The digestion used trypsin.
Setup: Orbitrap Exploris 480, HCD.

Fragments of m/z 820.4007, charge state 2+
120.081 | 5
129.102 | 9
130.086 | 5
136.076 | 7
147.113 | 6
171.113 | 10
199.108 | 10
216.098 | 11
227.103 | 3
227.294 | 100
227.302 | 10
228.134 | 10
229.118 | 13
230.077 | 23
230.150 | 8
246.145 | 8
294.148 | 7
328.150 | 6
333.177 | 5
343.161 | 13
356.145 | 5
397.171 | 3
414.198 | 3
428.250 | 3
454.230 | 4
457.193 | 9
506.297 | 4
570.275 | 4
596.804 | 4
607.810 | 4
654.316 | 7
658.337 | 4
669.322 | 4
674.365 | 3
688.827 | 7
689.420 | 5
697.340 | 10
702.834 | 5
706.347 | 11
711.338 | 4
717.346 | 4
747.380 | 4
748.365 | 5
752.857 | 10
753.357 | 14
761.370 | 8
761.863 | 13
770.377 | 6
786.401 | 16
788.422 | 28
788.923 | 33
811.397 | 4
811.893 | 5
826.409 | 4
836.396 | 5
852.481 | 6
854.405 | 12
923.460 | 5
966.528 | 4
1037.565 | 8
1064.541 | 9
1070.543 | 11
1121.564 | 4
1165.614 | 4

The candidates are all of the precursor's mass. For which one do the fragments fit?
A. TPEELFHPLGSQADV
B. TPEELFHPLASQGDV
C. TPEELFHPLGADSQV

C, which is TPEELFHPLGADSQV. b and y ions matched to peaks: 12 for A, 11 for B and 15 for C.

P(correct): 0.99
Peak annotations: 120.081 -> immonium F, 171.113 -> a2, 199.108 -> b2, 228.134 -> y2-H2O, 229.118 -> y2-NH3, 246.145 -> y2, 328.150 -> b3, 333.177 -> y3, 356.145 -> int. PEE, 454.230 -> int. PLGAD, 457.193 -> b4, 570.275 -> b5, 596.804 -> b11++, 654.316 -> b12++, 688.827 -> b13-H2O++, 717.346 -> b6, 752.857 -> b14-H2O++, 753.357 -> int. PEELFH, 761.370 -> y14-NH3++, 761.863 -> b14++, 786.401 -> y8, 811.397 -> prec-H2O++, 811.893 -> prec-NH3++, 826.409 -> a7, 836.396 -> b7-H2O, 854.405 -> b7, 923.460 -> y9, 1064.541 -> b9, 1121.564 -> b10